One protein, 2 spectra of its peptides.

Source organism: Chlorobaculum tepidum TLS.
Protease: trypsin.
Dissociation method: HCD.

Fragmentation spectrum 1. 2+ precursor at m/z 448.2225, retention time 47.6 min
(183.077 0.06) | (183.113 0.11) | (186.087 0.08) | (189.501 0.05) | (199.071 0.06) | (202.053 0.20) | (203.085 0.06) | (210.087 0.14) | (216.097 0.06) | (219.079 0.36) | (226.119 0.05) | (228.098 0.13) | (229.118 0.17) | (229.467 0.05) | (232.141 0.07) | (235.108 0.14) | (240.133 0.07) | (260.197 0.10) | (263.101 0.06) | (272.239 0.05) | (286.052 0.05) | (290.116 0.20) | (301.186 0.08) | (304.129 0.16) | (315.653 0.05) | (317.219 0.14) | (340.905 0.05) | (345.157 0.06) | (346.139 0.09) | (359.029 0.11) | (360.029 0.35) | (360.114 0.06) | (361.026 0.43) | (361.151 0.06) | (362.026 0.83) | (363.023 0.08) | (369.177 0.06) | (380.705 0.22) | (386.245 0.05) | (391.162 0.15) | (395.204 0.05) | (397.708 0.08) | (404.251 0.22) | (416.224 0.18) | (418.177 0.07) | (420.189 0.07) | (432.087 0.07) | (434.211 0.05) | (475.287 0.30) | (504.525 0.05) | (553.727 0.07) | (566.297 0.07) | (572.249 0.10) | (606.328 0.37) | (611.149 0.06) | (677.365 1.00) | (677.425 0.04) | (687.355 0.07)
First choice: AM[Oxidation]AMASGLK (firm)
Ion assignments: 260.197: y2, 317.219: y3, 404.251: y4, 475.287: y5, 606.328: y6, 677.365: y7, 219.079: b2, 290.116: b3, 226.119: b3-CH4SO, 572.249: b7-CH4SO, 416.224: precursor-CH4SO++, 216.097: int(ASG), 361.151: int(AMAS)

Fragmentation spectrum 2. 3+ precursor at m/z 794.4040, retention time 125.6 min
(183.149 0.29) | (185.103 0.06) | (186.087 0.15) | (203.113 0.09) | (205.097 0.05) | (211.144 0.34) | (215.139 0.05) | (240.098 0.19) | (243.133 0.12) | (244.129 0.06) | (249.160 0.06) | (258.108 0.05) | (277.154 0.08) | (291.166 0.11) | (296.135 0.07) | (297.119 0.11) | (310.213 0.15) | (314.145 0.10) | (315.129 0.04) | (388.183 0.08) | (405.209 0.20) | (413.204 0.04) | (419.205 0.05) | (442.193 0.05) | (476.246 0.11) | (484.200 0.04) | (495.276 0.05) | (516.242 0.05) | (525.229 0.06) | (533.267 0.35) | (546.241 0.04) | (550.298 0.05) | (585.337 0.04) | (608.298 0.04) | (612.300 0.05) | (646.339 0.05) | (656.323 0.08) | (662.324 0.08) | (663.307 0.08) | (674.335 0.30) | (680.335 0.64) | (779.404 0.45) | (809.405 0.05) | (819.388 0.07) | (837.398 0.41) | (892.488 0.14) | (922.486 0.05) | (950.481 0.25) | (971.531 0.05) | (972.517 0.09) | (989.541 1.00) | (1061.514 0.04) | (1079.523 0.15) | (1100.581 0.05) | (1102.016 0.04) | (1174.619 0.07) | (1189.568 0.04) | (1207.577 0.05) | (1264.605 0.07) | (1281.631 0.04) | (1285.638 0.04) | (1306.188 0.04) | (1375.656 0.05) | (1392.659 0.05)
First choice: KDDTTLYLEQGQPLVFGANGSK (firm)
Ion assignments: 291.166: y3, 405.209: y4, 476.246: y5, 533.267: y6, 680.335: y7, 779.404: y8, 892.488: y9, 989.541: y10, 495.276: y10++, 1174.619: y12, 244.129: b2, 674.335: b6, 837.398: b7, 419.205: b7++, 950.481: b8, 1079.523: b9, 1207.577: b10, 1264.605: b11, 1392.659: b12, 388.183: y4-NH3, 516.242: y6-NH3, 662.324: y7-H2O, 663.307: y7-NH3, 971.531: y10-H2O, 972.517: y10-NH3, 1100.581: y11-NH3, 550.298: y11-H2O++, 442.193: b4-H2O, 656.323: b6-H2O, 819.388: b7-H2O, 1061.514: b9-H2O, 1189.568: b10-H2O, 646.339: a6, 809.405: a7, 922.486: a8, 183.149: int(PL-CO), 186.087: int(QG), 205.097: int(FG), 211.144: int(PL), 215.139: int(TL), 240.098: int(EQ-H2O), 243.133: int(LE), 249.160: int(LY-CO), 258.108: int(EQ), 277.154: int(LY), 297.119: int(EQG-H2O), 310.213: int(PLV), 314.145: int(QGQ), 315.129: int(EQG), 585.337: int(PLVFGA)

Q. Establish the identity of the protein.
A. Alpha oxoglutarate ferredoxin oxidoreductase, beta subunit (CT0162, Q8KG08).

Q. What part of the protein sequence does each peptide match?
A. AMAMASGLK (76-84), KDDTTLYLEQGQPLVFGANGSK (222-243).

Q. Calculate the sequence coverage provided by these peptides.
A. Covered: 31 of 342 residues = 9%.